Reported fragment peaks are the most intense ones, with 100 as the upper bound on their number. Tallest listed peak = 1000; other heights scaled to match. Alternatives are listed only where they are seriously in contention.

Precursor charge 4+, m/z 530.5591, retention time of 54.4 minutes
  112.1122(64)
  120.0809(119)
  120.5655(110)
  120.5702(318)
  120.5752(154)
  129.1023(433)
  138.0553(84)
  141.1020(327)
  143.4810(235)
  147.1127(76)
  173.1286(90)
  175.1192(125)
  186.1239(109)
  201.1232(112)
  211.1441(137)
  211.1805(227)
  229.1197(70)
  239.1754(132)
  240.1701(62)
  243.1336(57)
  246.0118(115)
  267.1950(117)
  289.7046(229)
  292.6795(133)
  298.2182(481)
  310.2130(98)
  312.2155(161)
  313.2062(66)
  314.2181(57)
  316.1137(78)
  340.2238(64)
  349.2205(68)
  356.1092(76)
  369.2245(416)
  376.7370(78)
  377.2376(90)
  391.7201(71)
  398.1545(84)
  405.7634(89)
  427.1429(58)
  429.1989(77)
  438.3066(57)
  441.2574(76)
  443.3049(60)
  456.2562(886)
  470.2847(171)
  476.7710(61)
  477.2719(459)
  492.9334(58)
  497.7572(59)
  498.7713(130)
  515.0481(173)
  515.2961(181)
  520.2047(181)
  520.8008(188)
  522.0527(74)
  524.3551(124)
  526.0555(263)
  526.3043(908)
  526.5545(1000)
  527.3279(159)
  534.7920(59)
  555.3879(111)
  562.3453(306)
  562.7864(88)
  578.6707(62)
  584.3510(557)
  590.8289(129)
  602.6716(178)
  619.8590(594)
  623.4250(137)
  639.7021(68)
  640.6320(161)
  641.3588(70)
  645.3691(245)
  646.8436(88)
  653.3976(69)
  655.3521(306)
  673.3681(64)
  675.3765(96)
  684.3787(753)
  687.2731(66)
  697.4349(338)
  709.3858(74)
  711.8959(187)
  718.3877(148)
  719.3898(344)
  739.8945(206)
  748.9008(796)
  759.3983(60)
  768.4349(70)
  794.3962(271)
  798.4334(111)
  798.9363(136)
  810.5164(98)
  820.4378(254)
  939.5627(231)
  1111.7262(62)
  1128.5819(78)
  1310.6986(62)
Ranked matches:
1) KK(+57.02)PLVEEDALEILKSPPR 65%
2) K(+57.02)KPLVEEDALEILKSPPR 20%
Positional isomers that this scan does not fully resolve.
Source protein: Condensin complex subunit capg-1 (capg-1, G5EFJ4) | Protein's organism: Caenorhabditis elegans | Precursor neutral mass: 2118.207 Da
Annotated peaks under the best match:
175.1192  y(1)
201.1232  internal VE-CO
211.1441  internal PL
229.1197  internal VE
243.1336  internal LE
292.6795  y(5)^2
310.2130  internal PLV
312.2155  b(5)^2
314.2181  b(2)
316.1137  internal EDA
349.2205  y(6)^2
369.2245  y(3)
376.7370  b(6)^2
405.7634  y(7)^2
429.1989  internal EDAL
441.2574  b(7)^2
456.2562  y(4)
470.2847  y(8)^2
498.7713  b(8)^2
524.3551  b(4)
526.0555  precursor-H2O^4
526.3043  precursor-NH3^4
526.5545  precursor-NH3^4+i
562.3453  y(10)^2
584.3510  y(5)
590.8289  b(10)^2
602.6716  y(16)^3
619.8590  y(11)^2
623.4250  b(5)
646.8436  b(11)-NH3^2
655.3521  b(11)^2
675.3765  y(12)-H2O^2
684.3787  y(12)^2
697.4349  y(6)
711.8959  b(12)^2
739.8945  y(13)-H2O^2
748.9008  y(13)^2
768.4349  b(13)^2
798.4334  y(14)^2
798.9363  y(14)^2+i
810.5164  y(7)
939.5627  y(8)

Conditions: Organism(s): Caenorhabditis elegans. Recorded for this sample: treatment: BS3 cross-linking; dose: 0.5 mM BS3; extract: in-gel trypsin digest of cross-linked bands. Proteins were subjected to digestion with trypsin. MS/MS acquired on Orbitrap Ascend.